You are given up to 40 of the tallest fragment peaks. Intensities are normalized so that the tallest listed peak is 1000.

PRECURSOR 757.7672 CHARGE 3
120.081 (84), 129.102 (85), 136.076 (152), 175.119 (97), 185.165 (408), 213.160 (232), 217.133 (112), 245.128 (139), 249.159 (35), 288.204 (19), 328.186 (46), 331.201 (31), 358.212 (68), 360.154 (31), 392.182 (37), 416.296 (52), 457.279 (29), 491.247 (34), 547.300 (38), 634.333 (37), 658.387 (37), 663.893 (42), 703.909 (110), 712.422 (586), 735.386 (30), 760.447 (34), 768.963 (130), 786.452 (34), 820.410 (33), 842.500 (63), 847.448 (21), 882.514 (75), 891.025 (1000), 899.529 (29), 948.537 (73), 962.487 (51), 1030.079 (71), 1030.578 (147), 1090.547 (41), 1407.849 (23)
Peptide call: VLYDPFLPPLRLSTGGEKLR (confidence 99%)
Precursor error: +0.5 ppm; Bond coverage: 11 of 19; Protein: Carbonic anhydrase-related protein 11 (CA11, O75493); Residues: 78-97; Species: Homo sapiens; Precursor neutral mass: 2270.280 Da; Order taken from the database: V1-L2, P9-L12, S13-E17
Fragment annotation: 175.12 y1 | 288.20 y2 | 416.30 y3 | 847.45 y8 | 663.89 y12 2+ | 712.42 y13 2+ | 768.96 y14 2+ | 842.50 y15 2+ | 891.03 y16 2+ | 948.54 y17 2+ | 1030.08 y18 2+ | 213.16 b2 | 491.25 b4 | 760.45 y14-NH3 2+ | 882.51 y16-NH3 2+ | 358.21 b3-H2O | 703.91 b12-H2O 2+ | 185.17 a2 | 217.13 PF-CO internal | 245.13 PF internal | 360.15 DPF internal | 392.18 LYD internal | 120.08 imm. F | 136.08 imm. Y | 1030.58 y18 2+ 13C

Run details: Organism of origin: Homo sapiens. Proteins were proteolysed with trypsin. How were the ions fragmented? By HCD.